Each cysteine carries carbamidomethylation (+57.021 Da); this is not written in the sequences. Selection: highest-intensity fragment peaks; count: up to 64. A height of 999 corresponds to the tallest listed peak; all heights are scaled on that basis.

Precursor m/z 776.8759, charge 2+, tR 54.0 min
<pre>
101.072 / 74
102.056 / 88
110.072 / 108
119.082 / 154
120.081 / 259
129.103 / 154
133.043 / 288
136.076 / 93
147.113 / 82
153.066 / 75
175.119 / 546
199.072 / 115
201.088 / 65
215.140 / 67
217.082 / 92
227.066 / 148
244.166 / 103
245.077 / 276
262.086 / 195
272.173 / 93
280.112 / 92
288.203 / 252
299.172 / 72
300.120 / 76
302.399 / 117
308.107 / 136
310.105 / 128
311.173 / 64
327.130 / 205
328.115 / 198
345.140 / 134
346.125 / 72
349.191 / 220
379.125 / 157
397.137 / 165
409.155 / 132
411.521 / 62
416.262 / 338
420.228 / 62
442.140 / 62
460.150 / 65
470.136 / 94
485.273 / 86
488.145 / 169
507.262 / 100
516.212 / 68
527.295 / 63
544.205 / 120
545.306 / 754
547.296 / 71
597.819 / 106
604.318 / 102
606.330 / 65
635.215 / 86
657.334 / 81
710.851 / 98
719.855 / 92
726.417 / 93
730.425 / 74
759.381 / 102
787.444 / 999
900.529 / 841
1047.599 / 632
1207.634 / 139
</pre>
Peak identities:
- y1+, 175.12
- y2+, 288.20
- y3+, 416.26
- y4+, 545.31
- y5+, 787.44
- y6+, 900.53
- y7+, 1047.60
- y8+, 1207.63
- y8++, 604.32
- b2+, 245.08
- b3+, 346.13
- y4-H2O+, 527.30
- b2-H2O+, 227.07
- b3-H2O+, 328.12
- b4-H2O+, 488.15
- b5-H2O+, 635.22
- a1+, 102.06
- a2+, 217.08
- internal TC, 262.09
- internal CF-CO, 280.11
- internal CF, 308.11
- internal TCF, 409.16
- internal LK[GG]E, 485.27
- immonium Q, 101.07
- immonium F, 120.08
- immonium C(cam), 133.04
Possible peptides:
1) EDTCFLK[GG]EQLR: firm
Modified residues: a diglycine remnant of ubiquitin on K7; Molecular formula: C65H105N19O23S; Calculated mass: 1551.7351 Da; Share of listed intensity explained: 65%; Bond coverage: 9 of 10; Observed mass: 1551.737 Da; Order not shown by the fragments: E1-D2

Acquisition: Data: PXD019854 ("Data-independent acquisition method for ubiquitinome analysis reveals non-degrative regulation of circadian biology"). In terms of species, the sample is from Homo sapiens. The sample: strain: U2OS; material: cells; treatment: MG132 (proteasome inhibitor); dose: 10 µM; time: 4 h; medium: DMEM with 10% fetal bovine serum; extract: diGly (K-ε-GG) antibody enrichment; fraction: pool P2. Enzymatic digestion was performed using trypsin. Run on Q Exactive, fragmented with HCD.